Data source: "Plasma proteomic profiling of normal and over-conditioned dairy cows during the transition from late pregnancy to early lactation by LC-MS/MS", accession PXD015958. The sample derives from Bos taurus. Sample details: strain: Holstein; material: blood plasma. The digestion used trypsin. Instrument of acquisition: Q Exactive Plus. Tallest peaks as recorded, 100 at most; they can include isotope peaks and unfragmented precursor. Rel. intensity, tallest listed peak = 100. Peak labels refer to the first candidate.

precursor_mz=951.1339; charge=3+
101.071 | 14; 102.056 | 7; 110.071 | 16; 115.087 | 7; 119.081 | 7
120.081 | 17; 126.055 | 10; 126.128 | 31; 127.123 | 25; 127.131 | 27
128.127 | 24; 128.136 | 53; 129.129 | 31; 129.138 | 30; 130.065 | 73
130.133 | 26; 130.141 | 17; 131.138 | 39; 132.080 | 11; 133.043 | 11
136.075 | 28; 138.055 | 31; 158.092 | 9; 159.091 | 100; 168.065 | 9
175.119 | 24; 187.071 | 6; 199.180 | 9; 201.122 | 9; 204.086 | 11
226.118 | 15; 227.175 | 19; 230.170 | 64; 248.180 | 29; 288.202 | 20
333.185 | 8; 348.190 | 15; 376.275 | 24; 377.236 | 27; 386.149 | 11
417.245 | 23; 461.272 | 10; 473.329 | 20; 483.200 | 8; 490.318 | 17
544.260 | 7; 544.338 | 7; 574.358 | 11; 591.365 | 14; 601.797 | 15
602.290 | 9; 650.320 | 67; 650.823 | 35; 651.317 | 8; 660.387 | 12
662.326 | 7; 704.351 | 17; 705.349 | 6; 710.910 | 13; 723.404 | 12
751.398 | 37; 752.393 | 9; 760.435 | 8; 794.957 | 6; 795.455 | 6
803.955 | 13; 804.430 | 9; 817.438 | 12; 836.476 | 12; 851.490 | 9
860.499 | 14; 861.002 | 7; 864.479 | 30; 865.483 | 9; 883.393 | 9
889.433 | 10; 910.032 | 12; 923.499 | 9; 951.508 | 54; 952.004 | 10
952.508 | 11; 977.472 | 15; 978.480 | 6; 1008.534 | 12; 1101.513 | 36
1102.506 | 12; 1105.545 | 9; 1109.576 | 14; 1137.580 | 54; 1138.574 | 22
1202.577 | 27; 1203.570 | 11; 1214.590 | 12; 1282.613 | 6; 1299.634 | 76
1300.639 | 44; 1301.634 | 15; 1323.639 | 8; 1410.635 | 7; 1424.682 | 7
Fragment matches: y1 at 175.119 | y2 at 288.202 | y3 at 417.245 | y6 at 704.351 | y7 at 817.438 | y8 at 977.472 | y9 at 1105.545 | y10 at 1202.577 | y10^2+ at 601.797 | y11 at 1299.634 | y11^2+ at 650.320 | b1 at 377.236 | b2 at 490.318 | b3 at 591.365 | b4 at 751.398 | b5 at 864.479 | b7 at 1008.534 | b8 at 1137.580 | b9 at 1323.639 | b10 at 1424.682 | y1-NH3 at 158.092 | y9-H2O^2+ at 544.260 | y11-NH3 at 1282.613 | y12-NH3 at 1410.635 | a4 at 723.404 | a8 at 1109.576 | internal GE at 187.071 | internal IS at 201.122 | internal QP at 226.118 | internal PQC(+57.02) at 386.149 | internal PPQC(+57.02) at 483.200 | Imm-Q at 101.071 | Imm-E at 102.056 | Imm-F at 120.081 | Imm-C(cam) at 133.043 | Imm-W at 159.091 | intact tag at 230.170 | reporter at 126.128 | reporter at 127.123 | reporter at 127.131 | reporter at 128.127 | reporter at 128.136 | reporter at 129.129 | reporter at 129.138 | reporter at 130.133 | reporter at 130.141 | reporter at 131.138 | y11^2+ M+1 at 650.823 | y6 M+1 at 705.349 | b5 M+1 at 865.483 | y8 M+1 at 978.480 | b8 M+1 at 1138.574 | y10 M+1 at 1203.570 | y11 M+1 at 1300.639 | y11 M+2 at 1301.634
What it could be:
1) (+229.16)-FITC(+57.02)ISGEWTQPPQC(+57.02)IATDELR, very high, 99%
Mods: a TMT 6/10/11-plex tag on the N-terminus, carbamidomethylation on C4 and carbamidomethylation on C15
Elemental formula: C122[13C]4H196N31[15N]O39S2
Explained intensity: 65%
Bonds covered: 18 of 21
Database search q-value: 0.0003
Neutral mass: 2850.380 Da
Residues whose order the peaks leave open: S6-G7, A17-D19